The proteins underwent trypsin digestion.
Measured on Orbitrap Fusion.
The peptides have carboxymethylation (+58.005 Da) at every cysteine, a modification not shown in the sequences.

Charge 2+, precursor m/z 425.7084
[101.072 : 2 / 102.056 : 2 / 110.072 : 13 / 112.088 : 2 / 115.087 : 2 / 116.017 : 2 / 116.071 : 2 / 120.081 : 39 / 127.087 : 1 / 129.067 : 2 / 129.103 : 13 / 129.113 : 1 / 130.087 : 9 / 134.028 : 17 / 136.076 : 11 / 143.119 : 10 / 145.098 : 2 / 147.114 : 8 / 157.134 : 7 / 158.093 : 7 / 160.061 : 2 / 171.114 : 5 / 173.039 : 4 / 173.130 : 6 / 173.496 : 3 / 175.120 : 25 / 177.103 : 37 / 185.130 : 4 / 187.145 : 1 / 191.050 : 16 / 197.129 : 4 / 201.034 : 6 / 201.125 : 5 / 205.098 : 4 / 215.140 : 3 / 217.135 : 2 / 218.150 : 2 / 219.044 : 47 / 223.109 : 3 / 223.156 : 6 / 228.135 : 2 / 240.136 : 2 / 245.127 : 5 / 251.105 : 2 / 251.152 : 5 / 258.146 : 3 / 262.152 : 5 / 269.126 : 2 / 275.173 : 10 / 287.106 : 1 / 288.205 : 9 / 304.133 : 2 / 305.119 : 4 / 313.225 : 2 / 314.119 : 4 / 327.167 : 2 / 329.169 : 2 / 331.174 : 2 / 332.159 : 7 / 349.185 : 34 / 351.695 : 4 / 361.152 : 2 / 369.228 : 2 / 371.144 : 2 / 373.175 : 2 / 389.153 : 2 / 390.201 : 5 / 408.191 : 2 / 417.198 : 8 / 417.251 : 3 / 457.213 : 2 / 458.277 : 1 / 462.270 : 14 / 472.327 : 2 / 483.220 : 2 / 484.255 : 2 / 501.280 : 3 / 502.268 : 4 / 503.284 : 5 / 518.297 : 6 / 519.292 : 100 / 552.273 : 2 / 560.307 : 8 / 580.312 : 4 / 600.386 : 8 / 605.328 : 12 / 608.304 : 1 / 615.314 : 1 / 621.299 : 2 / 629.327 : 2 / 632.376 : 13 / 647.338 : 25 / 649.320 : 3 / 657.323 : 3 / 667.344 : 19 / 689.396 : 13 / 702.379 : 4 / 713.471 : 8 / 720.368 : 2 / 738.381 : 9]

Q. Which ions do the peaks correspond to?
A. 175.120 -> y1 +R; 262.152 -> y2 +S; 349.185 -> y3 +S; 462.270 -> y4 +I; 519.292 -> y5 +G; 632.376 -> y6 +L; 689.396 -> y7 +G; 219.044 -> b2 +CG; 389.153 -> b4 +LG; 158.093 -> y1-NH3; 245.127 -> y2-NH3; 331.174 -> y3-H2O; 332.159 -> y3-NH3; 501.280 -> y5-H2O; 502.268 -> y5-NH3; 201.034 -> b2-H2O; 314.119 -> b3-H2O; 371.144 -> b4-H2O; 134.028 -> a1; 191.050 -> a2; 304.133 -> a3; 417.198 -> prec-NH3²⁺; 143.119 -> internal GL-CO; 171.114 -> internal GL; 173.130 -> internal IS-CO; 201.125 -> internal IS; 228.135 -> internal GLG; 240.136 -> internal GIS-H2O; 258.146 -> internal GIS; 112.088 -> imm(R-NH3); 129.113 -> imm(R)

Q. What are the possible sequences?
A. CGLGISSR (0.99)
Likely co-fragmented peptide: GFSGLDGAK, 2+, precursor 426.22. Ions: 147.114 -> y1; 205.098 -> b2; 218.150 -> y2; 275.173 -> y3; 390.201 -> y4; 503.284 -> y5; 560.307 -> y6; 647.338 -> y7